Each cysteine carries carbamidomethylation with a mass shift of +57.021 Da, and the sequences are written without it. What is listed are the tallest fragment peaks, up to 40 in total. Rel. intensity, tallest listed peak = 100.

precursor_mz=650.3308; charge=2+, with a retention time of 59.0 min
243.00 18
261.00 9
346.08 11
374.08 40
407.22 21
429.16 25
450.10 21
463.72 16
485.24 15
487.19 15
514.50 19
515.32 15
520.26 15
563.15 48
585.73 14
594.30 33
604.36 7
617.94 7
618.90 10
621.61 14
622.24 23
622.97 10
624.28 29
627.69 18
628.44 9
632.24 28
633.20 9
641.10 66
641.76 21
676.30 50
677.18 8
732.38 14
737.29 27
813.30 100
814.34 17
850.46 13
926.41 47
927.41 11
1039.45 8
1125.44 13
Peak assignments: [(450.10, "y3 +CDR"), (563.15, "y4 +L"), (676.30, "y5 +L"), (813.30, "y6 +H"), (407.22, "y6²⁺"), (926.41, "y7 +L"), (463.72, "y7²⁺"), (1039.45, "y8 +I"), (520.26, "y8²⁺"), (585.73, "y9²⁺ +M"), (261.00, "b2 +(ac)-SM"), (374.08, "b3 +I"), (487.19, "b4 +L"), (624.28, "b5 +H"), (737.29, "b6 +L"), (850.46, "b7 +L"), (1125.44, "b9 +CD"), (243.00, "b2-H2O"), (346.08, "a3"), (641.10, "p-H2O²⁺"), (677.18, "y5 M+1"), (814.34, "y6 M+1"), (927.41, "y7 M+1")]
Possible peptides:
  (ac)-SMILHLLCDR, probability 90%
Elemental formula: C55H94N16O16S2 | Calculated monoisotopic mass: 1298.6475 Da | Bonds covered: 8 of 9 | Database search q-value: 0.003 | Observed mass: 1298.647 Da | Residues whose order the peaks leave open: C8-D9

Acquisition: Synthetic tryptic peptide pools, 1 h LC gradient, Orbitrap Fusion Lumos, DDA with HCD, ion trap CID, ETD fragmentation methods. The sample: run type: standard; material: synthetic tryptic peptide pool. Fragmentation by CID. Fragment tolerance: 0.5 m/z. The sample consists of synthetic peptides.